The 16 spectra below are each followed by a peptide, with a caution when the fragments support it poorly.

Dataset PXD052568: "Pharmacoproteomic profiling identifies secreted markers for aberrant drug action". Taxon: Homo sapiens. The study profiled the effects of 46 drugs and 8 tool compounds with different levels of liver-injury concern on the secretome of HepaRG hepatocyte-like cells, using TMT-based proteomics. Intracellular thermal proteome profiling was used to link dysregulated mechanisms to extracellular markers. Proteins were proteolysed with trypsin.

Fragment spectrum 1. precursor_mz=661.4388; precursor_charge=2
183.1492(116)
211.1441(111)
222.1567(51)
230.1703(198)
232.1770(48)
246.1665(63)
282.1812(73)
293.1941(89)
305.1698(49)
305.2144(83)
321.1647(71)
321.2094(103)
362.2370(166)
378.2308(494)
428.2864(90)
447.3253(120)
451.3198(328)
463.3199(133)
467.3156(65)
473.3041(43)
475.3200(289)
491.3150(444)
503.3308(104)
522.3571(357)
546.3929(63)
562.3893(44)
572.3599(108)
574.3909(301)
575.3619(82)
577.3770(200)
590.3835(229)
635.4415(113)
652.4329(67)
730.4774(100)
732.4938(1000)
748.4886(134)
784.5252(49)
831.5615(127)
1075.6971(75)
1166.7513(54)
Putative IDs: unassigned

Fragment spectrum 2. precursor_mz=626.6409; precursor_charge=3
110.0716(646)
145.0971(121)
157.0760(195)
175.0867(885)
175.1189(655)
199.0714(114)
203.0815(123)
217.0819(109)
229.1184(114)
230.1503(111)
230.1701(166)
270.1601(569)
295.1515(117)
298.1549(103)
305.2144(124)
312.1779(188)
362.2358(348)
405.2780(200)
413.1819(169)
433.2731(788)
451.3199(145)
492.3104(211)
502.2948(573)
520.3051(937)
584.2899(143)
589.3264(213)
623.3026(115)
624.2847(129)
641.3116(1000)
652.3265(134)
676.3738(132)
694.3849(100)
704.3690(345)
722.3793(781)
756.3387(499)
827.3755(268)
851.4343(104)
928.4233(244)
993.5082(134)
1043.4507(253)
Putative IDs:
- (tmtpro)-GASW(ox)IDTADGSANHR, very likely
Mods: a TMTpro tag on the N-terminus and oxidation on W4; Calculated monoisotopic mass: 1876.8988 Da
Interpreted peaks: 175.1189 (y1), 312.1779 (y2), 584.2899 (y5), 641.3116 (y6), 756.3387 (y7), 827.3755 (y8), 928.4233 (y9), 1043.4507 (y10), 362.2358 (b1), 433.2731 (b2), 520.3051 (b3), 722.3793 (b4), 295.1515 (y2-NH3), 623.3026 (y6-H2O), 624.2847 (y6-NH3), 502.2948 (b3-H2O), 704.3690 (b4-H2O), 405.2780 (a2), 492.3104 (a3), 694.3849 (a4), 199.0714 (int(DT-H2O)), 217.0819 (int(DT)), 229.1184 (int(ID)), 110.0716 (H immonium), 305.2144 (whole tag)

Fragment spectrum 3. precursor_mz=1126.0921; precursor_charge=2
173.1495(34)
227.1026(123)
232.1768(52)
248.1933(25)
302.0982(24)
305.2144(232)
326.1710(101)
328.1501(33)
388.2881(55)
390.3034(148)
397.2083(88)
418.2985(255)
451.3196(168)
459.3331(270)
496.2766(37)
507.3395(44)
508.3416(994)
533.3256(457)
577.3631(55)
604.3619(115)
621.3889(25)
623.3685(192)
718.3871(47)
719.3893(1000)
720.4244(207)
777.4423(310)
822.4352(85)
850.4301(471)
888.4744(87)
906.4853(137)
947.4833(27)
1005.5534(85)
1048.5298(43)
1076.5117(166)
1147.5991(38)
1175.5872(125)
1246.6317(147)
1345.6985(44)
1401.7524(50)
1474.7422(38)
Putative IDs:
- (tmtpro)-LDADMPEVAVEGPN(deam)GK(tmtpro), near certain
Mods: a TMTpro tag on the N-terminus, deamidation on N14 and a TMTpro tag on K16; Calculated monoisotopic mass: 2250.1699 Da
Interpreted peaks: 451.3196 (y1), 508.3416 (y2), 623.3685 (y3), 720.4244 (y4), 777.4423 (y5), 906.4853 (y6), 1005.5534 (y7), 1401.7524 (y11), 418.2985 (b1), 533.3256 (b2), 604.3619 (b3), 719.3893 (b4), 850.4301 (b5), 947.4833 (b6), 1175.5872 (b8), 1246.6317 (b9), 1345.6985 (b10), 1474.7422 (b11), 888.4744 (y6-H2O), 390.3034 (a1), 822.4352 (a5), 1147.5991 (a8), 227.1026 (int(PE)), 302.0982 (int(DAD)), 326.1710 (int(PEV)), 397.2083 (int(PEVA)), 496.2766 (int(PEVAV)), 305.2144 (whole tag)

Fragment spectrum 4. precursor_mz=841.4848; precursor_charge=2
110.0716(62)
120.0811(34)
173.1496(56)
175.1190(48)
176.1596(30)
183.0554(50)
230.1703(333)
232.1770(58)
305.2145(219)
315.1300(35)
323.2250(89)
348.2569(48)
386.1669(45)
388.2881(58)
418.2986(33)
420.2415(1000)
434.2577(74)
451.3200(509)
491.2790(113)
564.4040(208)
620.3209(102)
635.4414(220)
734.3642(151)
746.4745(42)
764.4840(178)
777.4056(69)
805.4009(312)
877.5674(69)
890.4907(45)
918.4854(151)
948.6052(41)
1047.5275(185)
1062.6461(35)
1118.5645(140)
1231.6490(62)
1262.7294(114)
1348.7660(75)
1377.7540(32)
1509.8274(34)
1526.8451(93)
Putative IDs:
- (tmtpro)-N(deam)AENAIEALK(tmtpro), near certain
Mods: a TMTpro tag on the N-terminus, deamidation on N1 and a TMTpro tag on K10; Calculated monoisotopic mass: 1680.9543 Da
Interpreted peaks: 451.3200 (y1), 564.4040 (y2), 635.4414 (y3), 764.4840 (y4), 877.5674 (y5), 948.6052 (y6), 1062.6461 (y7), 1262.7294 (y9), 420.2415 (b1), 491.2790 (b2), 620.3209 (b3), 734.3642 (b4), 805.4009 (b5), 918.4854 (b6), 1047.5275 (b7), 1118.5645 (b8), 1231.6490 (b9), 746.4745 (y4-H2O), 777.4056 (a5), 890.4907 (a6), 315.1300 (int(AEN)), 386.1669 (int(AENA)), 305.2145 (whole tag)

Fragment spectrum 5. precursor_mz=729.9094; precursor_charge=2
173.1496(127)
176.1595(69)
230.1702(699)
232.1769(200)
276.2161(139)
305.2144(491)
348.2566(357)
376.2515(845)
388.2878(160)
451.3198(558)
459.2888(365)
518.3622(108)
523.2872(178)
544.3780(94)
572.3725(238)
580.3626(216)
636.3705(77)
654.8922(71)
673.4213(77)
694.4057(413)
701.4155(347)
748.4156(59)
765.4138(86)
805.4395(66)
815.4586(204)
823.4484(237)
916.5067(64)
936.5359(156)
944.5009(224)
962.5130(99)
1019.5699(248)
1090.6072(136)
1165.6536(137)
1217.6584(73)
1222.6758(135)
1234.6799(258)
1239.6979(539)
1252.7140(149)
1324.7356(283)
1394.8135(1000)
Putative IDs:
- (tmtpro)-AM(ox)LENEK(tmtpro), near certain
Mods: a TMTpro tag on the N-terminus, oxidation on M2 and a TMTpro tag on K7; Calculated monoisotopic mass: 1457.8045 Da
Interpreted peaks: 451.3198 (y1), 580.3626 (y2), 694.4057 (y3), 823.4484 (y4), 936.5359 (y5), 376.2515 (b1), 523.2872 (b2), 636.3705 (b3), 765.4138 (b4), 805.4395 (y4-H2O), 1019.5699 (y6-CH4SO), 459.2888 (b2-CH4SO), 572.3725 (b3-CH4SO), 701.4155 (b4-CH4SO), 815.4586 (b5-CH4SO), 944.5009 (b6-CH4SO), 348.2566 (a1), 305.2144 (whole tag)

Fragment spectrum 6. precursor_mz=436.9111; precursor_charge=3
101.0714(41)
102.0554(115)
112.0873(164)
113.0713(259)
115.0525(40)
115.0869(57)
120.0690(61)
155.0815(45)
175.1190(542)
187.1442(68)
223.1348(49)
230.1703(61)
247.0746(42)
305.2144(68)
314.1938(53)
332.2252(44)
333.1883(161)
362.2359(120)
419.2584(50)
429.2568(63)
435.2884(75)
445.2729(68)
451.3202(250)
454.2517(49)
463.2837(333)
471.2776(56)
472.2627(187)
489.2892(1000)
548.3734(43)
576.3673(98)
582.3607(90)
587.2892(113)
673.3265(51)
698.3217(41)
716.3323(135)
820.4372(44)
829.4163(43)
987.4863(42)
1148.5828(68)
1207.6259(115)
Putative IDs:
- (tmtpro)-GTLQ(deam)DGTRR, near certain
Mods: a TMTpro tag on the N-terminus and deamidation on Q4; Calculated monoisotopic mass: 1307.7118 Da
Interpreted peaks: 175.1190 (y1), 489.2892 (y4), 362.2359 (b1), 463.2837 (b2), 576.3673 (b3), 820.4372 (b5), 314.1938 (y2-NH3), 471.2776 (y4-H2O), 472.2627 (y4-NH3), 587.2892 (y5-NH3), 716.3323 (y6-NH3), 829.4163 (y7-NH3), 445.2729 (b2-H2O), 435.2884 (a2), 548.3734 (a3), 112.0873 (R-NH3 immonium), 305.2144 (whole tag)

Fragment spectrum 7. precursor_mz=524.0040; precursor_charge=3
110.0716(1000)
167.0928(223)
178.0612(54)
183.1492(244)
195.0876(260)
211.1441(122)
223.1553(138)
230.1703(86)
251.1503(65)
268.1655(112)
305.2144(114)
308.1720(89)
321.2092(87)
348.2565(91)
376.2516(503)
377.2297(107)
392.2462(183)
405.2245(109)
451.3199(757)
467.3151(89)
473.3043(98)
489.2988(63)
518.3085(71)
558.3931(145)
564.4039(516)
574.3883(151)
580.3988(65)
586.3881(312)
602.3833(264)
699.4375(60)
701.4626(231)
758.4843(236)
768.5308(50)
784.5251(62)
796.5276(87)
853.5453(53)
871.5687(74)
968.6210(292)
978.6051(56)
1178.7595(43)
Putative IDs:
- (tmtpro)-AP(ox)LPLGHIK(tmtpro), likely
Interpreted peaks: 451.3199 (y1), 564.4039 (y2), 701.4626 (y3), 758.4843 (y4), 871.5687 (y5), 968.6210 (y6), 376.2516 (b1), 489.2988 (b2), 602.3833 (b3), 699.4375 (b4), 348.2565 (a1), 574.3883 (a3), 167.0928 (int(GH-CO)), 183.1492 (int(LP-CO)), 195.0876 (int(GH)), 211.1441 (int(LP)), 223.1553 (int(HI-CO)), 251.1503 (int(HI)), 268.1655 (int(PLG)), 308.1720 (int(LGH)), 405.2245 (int(PLGH)), 518.3085 (int(PLGHI)), 110.0716 (H immonium), 305.2144 (whole tag)

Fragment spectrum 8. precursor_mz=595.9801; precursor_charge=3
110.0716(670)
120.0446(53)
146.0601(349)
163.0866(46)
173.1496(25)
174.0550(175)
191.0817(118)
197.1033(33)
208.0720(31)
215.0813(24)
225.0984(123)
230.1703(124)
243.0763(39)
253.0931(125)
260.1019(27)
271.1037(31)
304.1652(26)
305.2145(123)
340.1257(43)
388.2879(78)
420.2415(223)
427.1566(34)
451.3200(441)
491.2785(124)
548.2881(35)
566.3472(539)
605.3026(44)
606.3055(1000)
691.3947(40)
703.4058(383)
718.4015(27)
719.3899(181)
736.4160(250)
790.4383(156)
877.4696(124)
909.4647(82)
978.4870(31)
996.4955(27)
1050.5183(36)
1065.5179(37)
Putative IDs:
- (tmtpro)-DADLW(kyn)SSHDK(tmtpro), very likely
Mods: a TMTpro tag on the N-terminus, oxidation to kynurenine on W5 and a TMTpro tag on K10; Calculated monoisotopic mass: 1784.9190 Da
Interpreted peaks: 451.3200 (y1), 566.3472 (y2), 703.4058 (y3), 790.4383 (y4), 877.4696 (y5), 420.2415 (b1), 491.2785 (b2), 606.3055 (b3), 719.3899 (b4), 909.4647 (b5), 996.4955 (b6), 1050.5183 (y6-NH3), 978.4870 (b6-H2O), 1065.5179 (b7-H2O), 691.3947 (a4), 197.1033 (int(SH-CO)), 225.0984 (int(SH)), 253.0931 (int(HD)), 304.1652 (int(LW(kyn))), 340.1257 (int(SHD)), 427.1566 (int(SSHD)), 110.0716 (H immonium), 305.2145 (whole tag)

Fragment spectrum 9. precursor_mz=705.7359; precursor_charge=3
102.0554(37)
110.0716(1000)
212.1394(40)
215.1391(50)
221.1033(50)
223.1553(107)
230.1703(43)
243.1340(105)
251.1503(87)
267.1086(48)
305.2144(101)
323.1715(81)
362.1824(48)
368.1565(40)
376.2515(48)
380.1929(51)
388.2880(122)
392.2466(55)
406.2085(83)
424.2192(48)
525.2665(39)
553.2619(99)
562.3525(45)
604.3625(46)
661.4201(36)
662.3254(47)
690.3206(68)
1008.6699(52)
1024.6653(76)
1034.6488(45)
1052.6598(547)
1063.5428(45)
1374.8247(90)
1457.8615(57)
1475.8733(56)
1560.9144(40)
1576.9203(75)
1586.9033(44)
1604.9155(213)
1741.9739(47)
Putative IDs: unassigned

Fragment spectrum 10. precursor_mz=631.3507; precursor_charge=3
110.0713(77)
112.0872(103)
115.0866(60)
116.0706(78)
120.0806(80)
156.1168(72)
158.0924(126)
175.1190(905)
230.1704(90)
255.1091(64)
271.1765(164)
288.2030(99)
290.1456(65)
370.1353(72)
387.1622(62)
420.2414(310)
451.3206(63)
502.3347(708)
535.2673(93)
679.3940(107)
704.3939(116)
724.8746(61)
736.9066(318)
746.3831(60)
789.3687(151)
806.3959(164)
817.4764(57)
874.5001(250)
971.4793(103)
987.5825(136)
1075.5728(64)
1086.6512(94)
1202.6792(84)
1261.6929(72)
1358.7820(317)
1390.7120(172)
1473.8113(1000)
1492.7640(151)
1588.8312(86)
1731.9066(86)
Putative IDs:
- (tmtpro)-N(deam)DRDVLGISDTLIR, near certain
Mods: a TMTpro tag on the N-terminus and deamidation on N1; Calculated monoisotopic mass: 1891.0335 Da
Interpreted peaks: 175.1190 (y1), 288.2030 (y2), 502.3347 (y4), 704.3939 (y6), 817.4764 (y7), 874.5001 (y8), 987.5825 (y9), 1086.6512 (y10), 679.3940 (y12++), 736.9066 (y13++), 420.2414 (b1), 535.2673 (b2), 806.3959 (b4), 1075.5728 (b7), 1390.7120 (b10), 746.3831 (b11++), 158.0924 (y1-NH3), 271.1765 (y2-NH3), 789.3687 (b4-NH3), 387.1622 (int(DRD)), 112.0872 (R-NH3 immonium)

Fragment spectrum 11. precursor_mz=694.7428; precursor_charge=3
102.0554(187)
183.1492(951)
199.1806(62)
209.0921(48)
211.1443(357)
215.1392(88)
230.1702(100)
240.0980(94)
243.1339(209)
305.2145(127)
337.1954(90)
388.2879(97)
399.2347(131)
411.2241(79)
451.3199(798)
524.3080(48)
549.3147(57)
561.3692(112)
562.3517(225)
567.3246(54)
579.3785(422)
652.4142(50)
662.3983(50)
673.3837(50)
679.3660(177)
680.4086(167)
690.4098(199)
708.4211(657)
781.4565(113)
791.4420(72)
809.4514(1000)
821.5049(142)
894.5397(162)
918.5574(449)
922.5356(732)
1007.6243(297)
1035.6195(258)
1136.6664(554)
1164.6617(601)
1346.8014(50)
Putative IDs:
- EIRPALELLEPIEQK(tmtpro), near certain
Mods: a TMTpro tag on K15; Calculated monoisotopic mass: 2081.2057 Da
Interpreted peaks: 451.3199 (y1), 579.3785 (y2), 708.4211 (y3), 821.5049 (y4), 918.5574 (y5), 524.3080 (y6++), 243.1339 (b2), 399.2347 (b3), 567.3246 (b5), 680.4086 (b6), 809.4514 (b7), 922.5356 (b8), 1035.6195 (b9), 1164.6617 (b10), 561.3692 (y2-H2O), 562.3517 (y2-NH3), 690.4098 (y3-H2O), 549.3147 (b5-H2O), 662.3983 (b6-H2O), 791.4420 (b7-H2O), 102.0554 (a1), 215.1392 (a2), 652.4142 (a6), 781.4565 (a7), 894.5397 (a8), 1007.6243 (a9), 1136.6664 (a10), 183.1492 (int(PI-CO)), 211.1443 (int(PI)), 411.2241 (int(PALE)), 305.2145 (whole tag)

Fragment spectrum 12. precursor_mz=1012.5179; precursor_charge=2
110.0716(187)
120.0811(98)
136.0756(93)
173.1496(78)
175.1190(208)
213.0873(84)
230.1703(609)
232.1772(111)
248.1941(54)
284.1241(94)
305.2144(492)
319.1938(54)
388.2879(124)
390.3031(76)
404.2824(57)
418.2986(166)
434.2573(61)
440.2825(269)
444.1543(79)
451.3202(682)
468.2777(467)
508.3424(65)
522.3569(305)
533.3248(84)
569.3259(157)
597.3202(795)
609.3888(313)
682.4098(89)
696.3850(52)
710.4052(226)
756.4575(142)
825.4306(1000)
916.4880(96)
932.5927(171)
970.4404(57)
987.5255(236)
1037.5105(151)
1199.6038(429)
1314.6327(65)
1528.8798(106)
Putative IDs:
- (tmtpro)-YQ(deam)IDPDAC(cam)FSAK(tmtpro), near certain
Mods: a TMTpro tag on the N-terminus, deamidation on Q2, carbamidomethylation on C8 and a TMTpro tag on K12; Calculated monoisotopic mass: 2023.0218 Da
Interpreted peaks: 451.3202 (y1), 522.3569 (y2), 609.3888 (y3), 756.4575 (y4), 916.4880 (y5), 987.5255 (y6), 1199.6038 (y8), 1314.6327 (y9), 468.2777 (b1), 597.3202 (b2), 710.4052 (b3), 825.4306 (b4), 1037.5105 (b6), 440.2825 (a1), 569.3259 (a2), 682.4098 (a3), 213.0873 (int(DP)), 284.1241 (int(PDA)), 444.1543 (int(PDAC(cam))), 120.0811 (F immonium), 136.0756 (Y immonium), 305.2144 (whole tag)

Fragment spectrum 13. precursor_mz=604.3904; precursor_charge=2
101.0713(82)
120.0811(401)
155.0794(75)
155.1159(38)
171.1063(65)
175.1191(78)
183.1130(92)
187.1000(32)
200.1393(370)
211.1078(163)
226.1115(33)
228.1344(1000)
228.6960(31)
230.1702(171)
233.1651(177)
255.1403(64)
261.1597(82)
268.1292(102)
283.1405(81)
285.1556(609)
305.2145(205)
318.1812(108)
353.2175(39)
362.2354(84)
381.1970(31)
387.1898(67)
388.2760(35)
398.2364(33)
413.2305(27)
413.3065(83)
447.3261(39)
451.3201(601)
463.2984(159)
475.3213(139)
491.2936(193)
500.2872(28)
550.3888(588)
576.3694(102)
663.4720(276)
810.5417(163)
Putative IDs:
- NLGLFIVK(tmtpro), near certain
Mods: a TMTpro tag on K8; Calculated monoisotopic mass: 1206.7661 Da
Interpreted peaks: 451.3201 (y1), 550.3888 (y2), 663.4720 (y3), 810.5417 (y4), 228.1344 (b2), 285.1556 (b3), 398.2364 (b4), 211.1078 (b2-NH3), 268.1292 (b3-NH3), 200.1393 (a2), 233.1651 (int(LF-CO)), 261.1597 (int(LF)), 318.1812 (int(GLF)), 120.0811 (F immonium), 305.2145 (whole tag)

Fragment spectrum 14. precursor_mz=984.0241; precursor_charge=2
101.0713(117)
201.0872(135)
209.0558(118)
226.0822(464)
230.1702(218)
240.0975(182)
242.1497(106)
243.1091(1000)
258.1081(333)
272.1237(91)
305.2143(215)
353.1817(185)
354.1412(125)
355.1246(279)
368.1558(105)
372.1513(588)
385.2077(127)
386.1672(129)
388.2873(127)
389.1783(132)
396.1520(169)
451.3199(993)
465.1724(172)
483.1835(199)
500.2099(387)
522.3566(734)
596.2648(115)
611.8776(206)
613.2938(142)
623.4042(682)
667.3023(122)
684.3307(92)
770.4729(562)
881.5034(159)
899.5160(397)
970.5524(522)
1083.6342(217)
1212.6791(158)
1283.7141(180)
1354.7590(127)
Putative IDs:
- NQEQLAAELAEFTAK(tmtpro), near certain
Mods: a TMTpro tag on K15; Calculated monoisotopic mass: 1966.0332 Da
Interpreted peaks: 451.3199 (y1), 522.3566 (y2), 623.4042 (y3), 770.4729 (y4), 899.5160 (y5), 970.5524 (y6), 1083.6342 (y7), 1212.6791 (y8), 1283.7141 (y9), 1354.7590 (y10), 243.1091 (b2), 372.1513 (b3), 500.2099 (b4), 613.2938 (b5), 684.3307 (b6), 881.5034 (y5-H2O), 226.0822 (b2-NH3), 354.1412 (b3-H2O), 355.1246 (b3-NH3), 483.1835 (b4-NH3), 596.2648 (b5-NH3), 667.3023 (b6-NH3), 201.0872 (int(AE)), 240.0975 (int(QE-H2O)), 242.1497 (int(QL)), 258.1081 (int(QE)), 272.1237 (int(AAE)), 368.1558 (int(QEQ-H2O)), 385.2077 (int(LAAE)), 386.1672 (int(QEQ)), 101.0713 (Q immonium), 305.2143 (whole tag)

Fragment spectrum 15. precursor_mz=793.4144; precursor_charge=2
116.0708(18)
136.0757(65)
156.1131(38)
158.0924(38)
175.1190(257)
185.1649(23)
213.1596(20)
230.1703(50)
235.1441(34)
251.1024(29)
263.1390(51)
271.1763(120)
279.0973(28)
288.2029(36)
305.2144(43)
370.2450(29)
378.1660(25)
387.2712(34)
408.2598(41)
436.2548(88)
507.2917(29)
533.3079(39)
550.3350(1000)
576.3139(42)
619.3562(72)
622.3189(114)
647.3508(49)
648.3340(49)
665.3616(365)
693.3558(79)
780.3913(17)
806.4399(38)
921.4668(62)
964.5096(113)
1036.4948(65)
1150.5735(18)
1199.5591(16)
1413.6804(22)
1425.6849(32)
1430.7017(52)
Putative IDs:
- (tmtpro)-MADALDN(deam)YVIR, near certain
Mods: a TMTpro tag on the N-terminus and deamidation on N7; Calculated monoisotopic mass: 1584.8142 Da
Interpreted peaks: 175.1190 (y1), 288.2029 (y2), 387.2712 (y3), 550.3350 (y4), 665.3616 (y5), 780.3913 (y6), 964.5096 (y8), 1150.5735 (y10), 436.2548 (b1), 507.2917 (b2), 622.3189 (b3), 693.3558 (b4), 806.4399 (b5), 921.4668 (b6), 1036.4948 (b7), 1199.5591 (b8), 158.0924 (y1-NH3), 271.1763 (y2-NH3), 370.2450 (y3-NH3), 533.3079 (y4-NH3), 648.3340 (y5-NH3), 408.2598 (a1), 185.1649 (int(VI-CO)), 213.1596 (int(VI)), 235.1441 (int(YV-CO)), 251.1024 (int(N(deam)Y-CO)), 263.1390 (int(YV)), 279.0973 (int(N(deam)Y)), 378.1660 (int(N(deam)YV)), 136.0757 (Y immonium), 305.2144 (whole tag)

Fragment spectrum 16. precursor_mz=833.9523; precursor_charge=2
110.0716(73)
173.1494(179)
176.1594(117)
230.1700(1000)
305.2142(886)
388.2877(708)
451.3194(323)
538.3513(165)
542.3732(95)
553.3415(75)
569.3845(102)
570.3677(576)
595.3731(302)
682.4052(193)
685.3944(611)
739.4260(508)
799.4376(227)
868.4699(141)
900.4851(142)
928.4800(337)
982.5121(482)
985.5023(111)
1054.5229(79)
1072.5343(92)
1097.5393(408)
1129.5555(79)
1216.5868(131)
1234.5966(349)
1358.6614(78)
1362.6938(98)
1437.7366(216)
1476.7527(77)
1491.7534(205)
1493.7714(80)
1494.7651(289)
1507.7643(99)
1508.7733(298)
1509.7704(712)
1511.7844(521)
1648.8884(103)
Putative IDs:
- K(tmtpro)HDNEGSGSK(tmtpro), very likely
- (tmtpro)-KHDNEGSGSK(tmtpro), long shot
The fragments leave the site open.
Mods: a TMTpro tag on K1 and a TMTpro tag on K10; Calculated monoisotopic mass: 1665.8931 Da
Interpreted peaks under the best match: 451.3194 (y1), 538.3513 (y2), 595.3731 (y3), 682.4052 (y4), 739.4260 (y5), 868.4699 (y6), 982.5121 (y7), 1097.5393 (y8), 1234.5966 (y9), 570.3677 (b2), 685.3944 (b3), 799.4376 (b4), 928.4800 (b5), 985.5023 (b6), 1072.5343 (b7), 1129.5555 (b8), 1216.5868 (b9), 553.3415 (b2-NH3), 1054.5229 (b7-H2O), 542.3732 (a2), 900.4851 (a5), 110.0716 (H immonium), 305.2142 (whole tag)